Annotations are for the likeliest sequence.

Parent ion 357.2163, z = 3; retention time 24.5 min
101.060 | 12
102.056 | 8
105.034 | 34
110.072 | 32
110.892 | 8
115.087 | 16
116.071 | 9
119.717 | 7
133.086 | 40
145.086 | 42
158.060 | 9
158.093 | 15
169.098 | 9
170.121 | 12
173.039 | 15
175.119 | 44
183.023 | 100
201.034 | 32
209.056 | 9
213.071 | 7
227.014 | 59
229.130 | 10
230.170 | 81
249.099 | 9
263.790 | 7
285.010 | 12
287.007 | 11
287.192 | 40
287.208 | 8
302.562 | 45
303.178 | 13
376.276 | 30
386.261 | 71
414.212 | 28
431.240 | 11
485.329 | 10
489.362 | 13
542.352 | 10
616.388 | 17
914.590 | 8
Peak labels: y1-NH3+ 158.093 | y1+ 175.119 | y2-NH3+ 229.130 | intact tag 230.170 | b1+ 287.192 | y3+ 303.178 | b2+ 386.261 | y4-NH3+ 414.212 | y4+ 431.240 | b3+ 485.329 | b4+ 542.352
Proposed sequence: (+229.16)-GVVGPQGAR
Posterior probability: 0.99
Modifications: a TMT 6/10/11-plex tag on the N-terminus; Formula: C43[13C]4H81N14[15N]O13; Monoisotopic mass: 1068.6243 Da; Bond coverage: 7 of 8; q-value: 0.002; Protein's organism: Mus musculus; Order not fixed by the main ion series: G7-A8

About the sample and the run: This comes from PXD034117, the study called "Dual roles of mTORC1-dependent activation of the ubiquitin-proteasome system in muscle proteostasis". Biological source: Mus musculus. Conditions of this sample: material: skeletal muscle. The proteins had been digested by trypsin. The measurements were made on Q Exactive HF.